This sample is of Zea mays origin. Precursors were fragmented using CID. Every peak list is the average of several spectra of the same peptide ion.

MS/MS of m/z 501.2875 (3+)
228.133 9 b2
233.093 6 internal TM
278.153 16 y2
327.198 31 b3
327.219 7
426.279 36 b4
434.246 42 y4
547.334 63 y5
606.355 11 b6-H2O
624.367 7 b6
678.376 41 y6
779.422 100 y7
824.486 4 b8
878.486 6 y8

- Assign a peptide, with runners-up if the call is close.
  LNVVPTVTMLGVMK
Conf.: firm, 99%

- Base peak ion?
  Assignment for m/z 779.422: y7, i.e. the last 7 residues (TMLGVMK), charge 1+.

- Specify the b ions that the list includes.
  b2, b3, b4, b6 and b8.